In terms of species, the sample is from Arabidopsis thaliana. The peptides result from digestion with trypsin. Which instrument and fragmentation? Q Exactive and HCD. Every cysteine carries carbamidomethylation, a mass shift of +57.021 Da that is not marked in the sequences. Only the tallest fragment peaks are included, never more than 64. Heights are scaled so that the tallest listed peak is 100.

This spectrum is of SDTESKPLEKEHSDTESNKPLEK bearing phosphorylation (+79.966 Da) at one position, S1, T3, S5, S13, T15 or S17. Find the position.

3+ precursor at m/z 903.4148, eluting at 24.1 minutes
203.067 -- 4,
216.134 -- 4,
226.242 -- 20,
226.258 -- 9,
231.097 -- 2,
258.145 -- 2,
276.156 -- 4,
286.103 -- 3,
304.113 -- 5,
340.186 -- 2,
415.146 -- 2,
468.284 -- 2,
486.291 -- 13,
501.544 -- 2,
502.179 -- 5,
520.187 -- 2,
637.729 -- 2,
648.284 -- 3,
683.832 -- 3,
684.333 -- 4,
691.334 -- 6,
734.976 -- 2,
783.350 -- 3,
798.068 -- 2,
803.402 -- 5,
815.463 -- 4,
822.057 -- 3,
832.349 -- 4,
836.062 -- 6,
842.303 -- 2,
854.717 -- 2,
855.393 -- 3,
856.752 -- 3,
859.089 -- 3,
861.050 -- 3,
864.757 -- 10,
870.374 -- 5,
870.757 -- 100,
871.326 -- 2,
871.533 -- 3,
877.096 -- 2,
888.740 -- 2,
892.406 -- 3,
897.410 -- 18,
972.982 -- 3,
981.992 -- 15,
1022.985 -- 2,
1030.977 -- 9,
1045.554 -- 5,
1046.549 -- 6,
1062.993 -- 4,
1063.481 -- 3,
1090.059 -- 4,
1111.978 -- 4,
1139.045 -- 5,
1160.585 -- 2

SDTESKPLEKEHS[Phospho]DTESNKPLEK, modified at S13. Judged by b14^2 at 832.349, y9 at 1045.554 and y10 at 1160.585, the fit is to S13 and not to T15. What is seen for y7 at 815.463, b14^2 at 832.349 and y9 at 1045.554 fits S13 and does not fit S17. Ion evidence (b6 at 648.284, b12^2 at 691.334 and y17^2 at 1030.977) fits S13, not S5.

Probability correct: 99%
Ions assigned: 870.76 p-H3PO4^3, 897.41 p-H2O^3, 981.99 y17-H3PO4^2, 486.29 y4, 1030.98 y17^2, 836.06 y21^3, 1046.55 y9 M+1, 691.33 b12^2, 304.11 b3, 502.18 b5-H2O, 1045.55 y9, 203.07 b2, 1111.98 b19^2, 276.16 y2, 832.35 b14^2, 815.46 y7, 216.13 int(SK), 1062.99 b19-H3PO4^2, 684.33 y12-H3PO4^2 M+1, 683.83 y12-H3PO4^2, 286.10 b3-H2O, 648.28 b6, 783.35 b14-H3PO4^2, 415.15 b4-H2O, 258.15 y2-H2O, 1160.59 y10, 231.10 int(TE), 468.28 y4-H2O, 520.19 b5, 340.19 int(PLE)